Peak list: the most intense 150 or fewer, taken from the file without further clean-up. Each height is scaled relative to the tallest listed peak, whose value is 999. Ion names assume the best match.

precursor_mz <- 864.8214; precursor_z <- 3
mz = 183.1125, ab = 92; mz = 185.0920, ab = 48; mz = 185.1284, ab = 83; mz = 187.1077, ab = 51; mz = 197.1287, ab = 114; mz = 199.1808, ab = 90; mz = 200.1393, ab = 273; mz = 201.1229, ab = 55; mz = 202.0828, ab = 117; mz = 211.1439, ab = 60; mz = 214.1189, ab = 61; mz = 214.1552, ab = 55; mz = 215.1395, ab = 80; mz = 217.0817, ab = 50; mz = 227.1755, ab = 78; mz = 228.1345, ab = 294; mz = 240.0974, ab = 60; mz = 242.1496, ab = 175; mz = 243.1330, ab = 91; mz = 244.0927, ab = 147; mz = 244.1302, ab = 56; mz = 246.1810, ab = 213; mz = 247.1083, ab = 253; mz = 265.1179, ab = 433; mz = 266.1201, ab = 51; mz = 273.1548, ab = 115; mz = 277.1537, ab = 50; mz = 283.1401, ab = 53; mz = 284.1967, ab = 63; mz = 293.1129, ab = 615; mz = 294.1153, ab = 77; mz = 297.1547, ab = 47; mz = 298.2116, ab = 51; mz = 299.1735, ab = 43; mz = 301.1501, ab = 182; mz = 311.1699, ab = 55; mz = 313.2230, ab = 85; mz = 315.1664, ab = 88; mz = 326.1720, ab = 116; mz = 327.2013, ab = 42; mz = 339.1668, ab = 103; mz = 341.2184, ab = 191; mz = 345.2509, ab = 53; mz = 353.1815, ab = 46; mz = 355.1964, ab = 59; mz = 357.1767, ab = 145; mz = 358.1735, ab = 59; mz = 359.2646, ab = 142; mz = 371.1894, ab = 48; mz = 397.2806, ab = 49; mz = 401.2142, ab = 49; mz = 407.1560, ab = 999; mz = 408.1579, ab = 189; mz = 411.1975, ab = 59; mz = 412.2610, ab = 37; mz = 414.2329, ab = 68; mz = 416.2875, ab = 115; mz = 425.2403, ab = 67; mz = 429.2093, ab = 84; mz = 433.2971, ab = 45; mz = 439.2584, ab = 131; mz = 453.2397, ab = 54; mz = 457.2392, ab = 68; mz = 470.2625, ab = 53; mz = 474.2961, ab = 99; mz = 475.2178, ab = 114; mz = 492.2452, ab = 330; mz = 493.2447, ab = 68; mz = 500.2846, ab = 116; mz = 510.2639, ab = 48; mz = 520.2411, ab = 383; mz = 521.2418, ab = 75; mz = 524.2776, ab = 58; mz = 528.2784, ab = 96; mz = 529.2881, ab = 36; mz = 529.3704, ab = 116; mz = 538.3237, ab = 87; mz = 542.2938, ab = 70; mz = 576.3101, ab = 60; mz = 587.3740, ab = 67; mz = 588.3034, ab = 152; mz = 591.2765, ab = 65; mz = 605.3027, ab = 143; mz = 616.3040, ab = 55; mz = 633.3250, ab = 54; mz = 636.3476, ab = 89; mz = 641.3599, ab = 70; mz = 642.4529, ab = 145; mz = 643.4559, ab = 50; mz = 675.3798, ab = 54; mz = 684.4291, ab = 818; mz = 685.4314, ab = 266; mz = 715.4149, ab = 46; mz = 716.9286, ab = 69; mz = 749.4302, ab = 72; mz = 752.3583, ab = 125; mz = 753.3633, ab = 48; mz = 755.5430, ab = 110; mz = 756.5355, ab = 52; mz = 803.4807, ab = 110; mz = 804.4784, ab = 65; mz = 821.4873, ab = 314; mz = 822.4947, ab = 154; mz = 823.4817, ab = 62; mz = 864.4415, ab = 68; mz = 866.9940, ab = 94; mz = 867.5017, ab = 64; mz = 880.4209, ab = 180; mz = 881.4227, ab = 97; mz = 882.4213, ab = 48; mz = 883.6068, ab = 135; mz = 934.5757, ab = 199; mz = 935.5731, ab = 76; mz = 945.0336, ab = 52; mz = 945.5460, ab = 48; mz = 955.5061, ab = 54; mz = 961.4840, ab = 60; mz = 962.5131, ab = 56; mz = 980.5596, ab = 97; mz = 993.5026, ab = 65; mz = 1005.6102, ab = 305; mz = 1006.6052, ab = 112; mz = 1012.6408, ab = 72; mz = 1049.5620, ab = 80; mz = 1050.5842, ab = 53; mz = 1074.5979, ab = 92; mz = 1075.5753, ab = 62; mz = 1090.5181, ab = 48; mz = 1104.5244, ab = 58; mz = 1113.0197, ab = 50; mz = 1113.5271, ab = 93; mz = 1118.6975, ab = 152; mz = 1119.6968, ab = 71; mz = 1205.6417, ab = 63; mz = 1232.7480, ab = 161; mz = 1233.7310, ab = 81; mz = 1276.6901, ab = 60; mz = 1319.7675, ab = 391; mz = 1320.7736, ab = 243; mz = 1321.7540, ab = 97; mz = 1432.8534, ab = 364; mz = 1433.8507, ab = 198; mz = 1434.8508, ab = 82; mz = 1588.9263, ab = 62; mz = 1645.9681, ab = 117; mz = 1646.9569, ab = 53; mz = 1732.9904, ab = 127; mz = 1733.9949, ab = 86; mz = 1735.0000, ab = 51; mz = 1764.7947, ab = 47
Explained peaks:
246.1810  y2
359.2646  y3
474.2961  y4
587.3740  y5
684.4291  y6
821.4873  y7
934.5757  y8
1005.6102  y9
1118.6975  y10
1232.7480  y11
1319.7675  y12
1432.8534  y13
716.9286  y13++
1588.9263  y15
1645.9681  y16
823.4817  y16++
1732.9904  y17
866.9940  y17++
945.0336  y19++
980.5596  y20++
293.1129  b2
407.1560  b3
520.2411  b4
633.3250  b5
803.4807  y7-H2O
616.3040  b5-NH3
265.1179  a2
492.2452  a4
183.1125  internal-LS-H2O
185.1284  internal-IA
187.1077  internal-VS
199.1808  internal-LI-CO
200.1393  internal-NL-CO
201.1229  internal-LS
202.0828  internal-SN
211.1439  internal-PL
214.1189  internal-GGV
227.1755  internal-LI
228.1345  internal-NL
242.1496  internal-IAG
244.0927  internal-EN
244.1302  internal-GVS
297.1547  internal-LSN-H2O
298.2116  internal-LIA
299.1735  internal-NLA
301.1501  internal-GVSG
315.1664  internal-LSN
326.1720  internal-PLD
327.2013  internal-GGVL
339.1668  internal-ENL-H2O
341.2184  internal-NLI
357.1767  internal-ENL
414.2329  internal-VLSN
439.2584  internal-PLDL
470.2625  internal-ENLI
538.3237  internal-PLDLV
266.1201  a2 13C
294.1153  b2 13C
408.1579  b3 13C
493.2447  a4 13C
521.2418  b4 13C
685.4314  y6 13C
804.4784  y7-H2O 13C
822.4947  y7 13C
867.5017  y17++ 13C
935.5731  y8 13C
1006.6052  y9 13C
1119.6968  y10 13C
1320.7736  y12 13C
1433.8507  y13 13C
1434.8508  y13 13C2
1733.9949  y17 13C
1735.0000  y17 13C2
Best hit: YENLIAGVSGGVLSNLALHPLDLVK
Probability correct: 99%
Mods: none
Chemical formula: C118H194N30O35
Theoretical neutral mass: 2591.4323 Da
Source protein: Solute carrier family 25 member 32 (SLC25A32, Q9H2D1)
Location: 23-47
Residues whose order the peaks leave open: Y1-E2, G7-V8, G11-V12, V24-K25

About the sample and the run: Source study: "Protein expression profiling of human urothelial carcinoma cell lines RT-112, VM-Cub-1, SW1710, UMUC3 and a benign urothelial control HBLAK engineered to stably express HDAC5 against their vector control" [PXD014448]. The sample material stems from Homo sapiens. Sample details: strain: VM-CUB-1; material: cultured cells; genotype: empty vector control; health: urothelial carcinoma; medium: DMEM GlutaMAX with 10% fetal calf serum. Cleavage enzyme: trypsin. Fragmentation was carried out by HCD, with Q Exactive as the instrument.